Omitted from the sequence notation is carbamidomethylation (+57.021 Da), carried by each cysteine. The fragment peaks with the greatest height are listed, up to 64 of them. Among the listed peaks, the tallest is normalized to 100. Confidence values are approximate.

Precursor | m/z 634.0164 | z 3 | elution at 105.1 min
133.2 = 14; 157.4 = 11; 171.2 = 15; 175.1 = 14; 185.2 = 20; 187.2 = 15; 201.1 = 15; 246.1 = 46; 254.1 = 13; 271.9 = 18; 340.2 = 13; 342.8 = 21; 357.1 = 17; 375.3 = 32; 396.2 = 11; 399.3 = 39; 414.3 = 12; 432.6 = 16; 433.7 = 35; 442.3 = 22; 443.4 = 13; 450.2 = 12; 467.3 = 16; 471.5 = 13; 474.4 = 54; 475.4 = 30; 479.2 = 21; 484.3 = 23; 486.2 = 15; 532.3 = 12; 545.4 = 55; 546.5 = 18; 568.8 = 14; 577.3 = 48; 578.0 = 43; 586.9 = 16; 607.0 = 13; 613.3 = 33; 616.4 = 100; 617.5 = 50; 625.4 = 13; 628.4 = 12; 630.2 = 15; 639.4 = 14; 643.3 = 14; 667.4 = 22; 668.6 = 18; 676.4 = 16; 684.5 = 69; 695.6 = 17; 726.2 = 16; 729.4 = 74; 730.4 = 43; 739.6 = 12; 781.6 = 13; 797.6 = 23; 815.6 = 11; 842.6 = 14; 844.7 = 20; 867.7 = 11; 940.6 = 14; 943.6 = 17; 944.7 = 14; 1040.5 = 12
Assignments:
175.1,y1
246.1,y2
375.3,y3
474.4,y4
545.4,y5
616.4,y6
729.4,y7
842.6,y8
943.6,y9
613.3,b6
684.5,b7
342.8,b7++
797.6,b8
399.3,b8++
479.2,b9++
643.3,b12++
667.4,b7-NH3
628.4,p-H2O+++
546.5,y5 iso1
617.5,y6 iso1
730.4,y7 iso1
Best candidate: (+43.01)-KAAEAVALCTLLAAVEAR
ID confidence: 0.40
Close rivals: K(+43.01)AAEAVALCTLLAAVEAR (prob. 0.10); other (prob. 0.50)
Localization is not certain.

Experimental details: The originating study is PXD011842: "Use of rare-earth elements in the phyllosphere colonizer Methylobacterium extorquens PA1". Sampled organism(s): Methylorubrum extorquens PA1. Sample conditions: strain: PA1; material: bacterial cells. Digestion of the proteins employed trypsin. The instrument in this experiment was Orbitrap Fusion; ions were fragmented by HCD. Fragments were measured at unit resolution, so match them within 0.5 m/z.